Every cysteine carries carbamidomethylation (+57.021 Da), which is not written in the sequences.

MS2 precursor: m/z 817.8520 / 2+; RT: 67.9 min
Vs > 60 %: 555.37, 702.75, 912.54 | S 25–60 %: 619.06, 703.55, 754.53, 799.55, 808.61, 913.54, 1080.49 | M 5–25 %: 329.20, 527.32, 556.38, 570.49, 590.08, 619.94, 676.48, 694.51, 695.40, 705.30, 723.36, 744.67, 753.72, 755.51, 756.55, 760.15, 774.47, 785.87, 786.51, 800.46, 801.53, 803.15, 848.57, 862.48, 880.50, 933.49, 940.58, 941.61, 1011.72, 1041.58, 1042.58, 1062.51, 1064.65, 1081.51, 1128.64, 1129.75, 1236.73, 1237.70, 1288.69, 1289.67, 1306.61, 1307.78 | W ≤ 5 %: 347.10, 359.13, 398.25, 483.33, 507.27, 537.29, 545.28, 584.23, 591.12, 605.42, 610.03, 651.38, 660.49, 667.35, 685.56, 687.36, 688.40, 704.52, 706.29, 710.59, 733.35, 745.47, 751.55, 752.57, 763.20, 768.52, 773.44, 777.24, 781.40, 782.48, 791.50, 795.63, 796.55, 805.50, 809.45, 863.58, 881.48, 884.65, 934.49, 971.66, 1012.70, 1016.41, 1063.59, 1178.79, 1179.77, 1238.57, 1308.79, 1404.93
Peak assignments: 912.54 is y8, 555.37 is y5, 1080.49 is b9, 913.54 is y8+i, 329.20 is b3-H2O or y3, 1128.64 is y10, 1288.69 is y11, 1081.51 is b9+i, 556.38 is y5+i, 1306.61 is b11, 933.49 is b8, 1041.58 is y9, 723.36 is b6, 705.30 is b6-H2O, 694.51 is y12^2, 1062.51 is b9-H2O, 1307.78 is b11+i, 1129.75 is y10+i, 1289.67 is y11+i, 1042.58 is y9+i, 1063.59 is b9-H2O+i, 507.27 is b4, 934.49 is b8+i, 706.29 is b6-H2O+i
Interpretation: CSVCSEPIM(+15.99)PEPGR
ID confidence: 99%
Chemical formula: C65H107N19O24S3 | Calculated monoisotopic mass: 1633.6898 Da | Share of listed intensity explained: 40% | Backbone bonds with an ion: 8 of 13 | Protein match: Zyxin (ZYX, Q15942) | Position in protein: 504-517 | Order not shown by the fragments: C1-S2, P7-I8, P10-E11, P12-R14

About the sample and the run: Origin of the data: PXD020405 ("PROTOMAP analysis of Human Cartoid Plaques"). The specimen is from Homo sapiens. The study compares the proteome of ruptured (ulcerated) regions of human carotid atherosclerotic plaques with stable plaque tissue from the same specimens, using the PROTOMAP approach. Sample details: material: carotid atherosclerotic plaque tissue; clinical group: carotid atherosclerosis; method: SDS-PAGE in-gel tryptic digest, label-free LC-MS/MS; fraction: gel band 7. Proteolysis was carried out with trypsin. Fragmented using CID. Fragment tolerance: 0.5 m/z.